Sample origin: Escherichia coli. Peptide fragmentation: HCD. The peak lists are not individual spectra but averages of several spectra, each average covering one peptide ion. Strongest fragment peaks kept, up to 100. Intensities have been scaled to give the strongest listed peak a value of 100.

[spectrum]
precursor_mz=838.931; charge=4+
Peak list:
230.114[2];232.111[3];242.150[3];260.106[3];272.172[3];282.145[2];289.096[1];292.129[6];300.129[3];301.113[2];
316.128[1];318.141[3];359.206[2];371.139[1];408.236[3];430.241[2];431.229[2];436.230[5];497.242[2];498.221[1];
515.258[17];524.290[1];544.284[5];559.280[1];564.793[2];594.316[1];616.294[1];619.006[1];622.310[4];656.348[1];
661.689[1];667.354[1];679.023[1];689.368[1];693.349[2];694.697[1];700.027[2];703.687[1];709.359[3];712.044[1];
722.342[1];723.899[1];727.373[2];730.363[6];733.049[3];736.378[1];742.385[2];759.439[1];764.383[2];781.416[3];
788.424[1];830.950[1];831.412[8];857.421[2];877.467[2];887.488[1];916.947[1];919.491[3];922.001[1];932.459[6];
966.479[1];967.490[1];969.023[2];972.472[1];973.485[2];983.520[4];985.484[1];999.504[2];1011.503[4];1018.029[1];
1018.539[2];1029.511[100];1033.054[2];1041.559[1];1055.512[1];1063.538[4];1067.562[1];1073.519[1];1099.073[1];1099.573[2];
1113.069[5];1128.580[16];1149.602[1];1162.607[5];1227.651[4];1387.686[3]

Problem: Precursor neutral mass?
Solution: Result 3351.695 Da; calc: (m/z − 1.00728) × 4.

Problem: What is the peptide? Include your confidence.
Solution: GALGHWAAIRDGKIDLYQC[+57.0215]VVPTTWNASPR - 0.99

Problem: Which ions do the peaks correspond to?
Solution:
1029.511 y9
515.258 y9++
1128.580 y10
831.412 y7
932.459 y8
292.129 int. YQ
730.363 y6
1113.069 b20++
436.230 b5
544.284 y5
1162.607 b21++
1227.651 y11
983.520 b18++
1063.538 b19++
1011.503 y9-H2O
622.310 b6
781.416 b15++
232.111 int. C[+57.0215]V-CO
709.359 b19+++
242.150 b3
919.491 b17++
1387.686 y12
260.106 int. C[+57.0215]V
272.172 y2
408.236 a5
564.793 y10++
693.349 b7
742.385 b20+++
430.241 y4
359.206 y3
877.467 b9
764.383 b8
667.354 b13++
594.316 a6
289.096 int. QC[+57.0215]
723.899 b14++

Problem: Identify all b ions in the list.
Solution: b3, b5, b6, b7, b8, b9, b13, b14, b15, b17, b18, b19, b20 and b21.